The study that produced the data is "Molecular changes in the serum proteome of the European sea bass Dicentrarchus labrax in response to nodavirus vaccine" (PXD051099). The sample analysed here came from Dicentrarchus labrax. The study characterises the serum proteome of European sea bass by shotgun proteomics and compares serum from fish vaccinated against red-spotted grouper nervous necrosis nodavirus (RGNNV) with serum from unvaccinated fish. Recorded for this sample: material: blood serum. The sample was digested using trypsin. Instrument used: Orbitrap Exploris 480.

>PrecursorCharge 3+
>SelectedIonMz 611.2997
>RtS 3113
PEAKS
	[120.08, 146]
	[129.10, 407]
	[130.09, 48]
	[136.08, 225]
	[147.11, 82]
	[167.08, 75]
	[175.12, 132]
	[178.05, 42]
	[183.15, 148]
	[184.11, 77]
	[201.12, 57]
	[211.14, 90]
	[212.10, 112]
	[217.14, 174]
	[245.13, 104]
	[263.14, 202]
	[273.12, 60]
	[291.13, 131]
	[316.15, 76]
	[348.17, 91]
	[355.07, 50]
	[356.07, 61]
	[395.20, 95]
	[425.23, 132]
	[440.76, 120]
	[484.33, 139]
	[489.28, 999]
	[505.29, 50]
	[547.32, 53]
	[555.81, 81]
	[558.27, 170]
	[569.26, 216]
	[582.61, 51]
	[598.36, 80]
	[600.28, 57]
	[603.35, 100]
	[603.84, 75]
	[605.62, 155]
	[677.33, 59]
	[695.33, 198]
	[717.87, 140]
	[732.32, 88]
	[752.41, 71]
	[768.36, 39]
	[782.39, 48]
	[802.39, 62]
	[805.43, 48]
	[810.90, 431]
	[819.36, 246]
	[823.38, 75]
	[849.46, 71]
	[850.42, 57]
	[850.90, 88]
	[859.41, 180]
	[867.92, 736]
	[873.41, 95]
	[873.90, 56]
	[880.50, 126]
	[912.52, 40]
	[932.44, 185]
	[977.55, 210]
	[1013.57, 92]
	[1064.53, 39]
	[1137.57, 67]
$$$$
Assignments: 867.92 = y14(2+), 810.90 = y13(2+), 136.08 = immonium Y, 695.33 = y5, 859.41 = y14-NH3(2+), 558.27 = y4, 605.62 = prec-NH3(3+), 717.87 = y11(2+), 175.12 = y1, 212.10 = b2, 395.20 = y3, 348.17 = y5(2+), 184.11 = a2, 823.38 = y6, 1137.57 = b10, 802.39 = y13-NH3(2+), 782.39 = y12(2+), 1064.53 = y8, 768.36 = b7
Peptide call: PNGEVRDQLQHYGYR, secure
Chemical formula: C79H118N26O25
Calculated monoisotopic mass: 1830.8761 Da
Error: +0.6 ppm
Intensity explained: 35%
Cleavages seen: 10 of 14
Organism: Dicentrarchus labrax
Neutral mass: 1830.877 Da
Termini: one end was not made by the enzyme
Order taken from the database: V5-D7, Q8-L9, G13-Y14